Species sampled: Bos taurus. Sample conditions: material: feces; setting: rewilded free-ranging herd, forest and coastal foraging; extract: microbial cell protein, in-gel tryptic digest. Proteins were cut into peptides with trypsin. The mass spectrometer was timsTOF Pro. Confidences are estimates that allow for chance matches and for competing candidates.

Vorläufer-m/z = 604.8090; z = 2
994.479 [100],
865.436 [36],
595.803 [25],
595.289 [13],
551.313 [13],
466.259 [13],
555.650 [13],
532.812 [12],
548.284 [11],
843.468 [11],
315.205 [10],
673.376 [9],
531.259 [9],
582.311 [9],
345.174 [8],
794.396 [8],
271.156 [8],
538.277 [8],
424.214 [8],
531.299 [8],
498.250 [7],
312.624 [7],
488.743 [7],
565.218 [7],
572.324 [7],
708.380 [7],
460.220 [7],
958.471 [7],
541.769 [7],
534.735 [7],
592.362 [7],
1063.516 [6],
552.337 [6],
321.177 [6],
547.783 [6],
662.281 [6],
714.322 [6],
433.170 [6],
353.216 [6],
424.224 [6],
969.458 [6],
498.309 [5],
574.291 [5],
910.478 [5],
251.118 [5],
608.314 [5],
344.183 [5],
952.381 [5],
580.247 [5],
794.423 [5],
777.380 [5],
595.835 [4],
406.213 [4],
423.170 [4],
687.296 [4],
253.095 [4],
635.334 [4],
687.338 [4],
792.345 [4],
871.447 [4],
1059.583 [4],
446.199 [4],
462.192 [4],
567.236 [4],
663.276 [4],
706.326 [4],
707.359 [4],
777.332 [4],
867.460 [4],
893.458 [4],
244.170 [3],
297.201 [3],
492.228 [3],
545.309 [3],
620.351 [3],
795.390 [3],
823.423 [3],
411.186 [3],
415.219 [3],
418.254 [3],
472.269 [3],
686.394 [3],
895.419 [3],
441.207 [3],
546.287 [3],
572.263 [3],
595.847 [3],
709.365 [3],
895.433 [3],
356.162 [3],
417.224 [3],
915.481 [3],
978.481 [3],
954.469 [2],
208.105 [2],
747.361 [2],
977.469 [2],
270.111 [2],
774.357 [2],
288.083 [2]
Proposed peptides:
#1 TIEASYQTAPK | 0.95
Elemental formula: C53H85N13O19
Calculated monoisotopic mass: 1207.6085 Da
Intensity explained: 31%
Cleavages seen: 6 of 10
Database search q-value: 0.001
Species: Bos taurus
Neutral mass: 1207.603 Da
Peptide ends: one end was not made by the enzyme
Residues the ladder does not order: T1-I2, Y6-T8, P10-K11
Assignments:
244.170: y2
315.205: y3
344.183: b3
415.219: b4
424.224: y8-H2O²⁺
488.743: y9-H2O²⁺
595.803: parent-H2O²⁺
707.359: y6
777.380: y7-NH3
794.396: y7
865.436: y8
977.469: y9-NH3
994.479: y9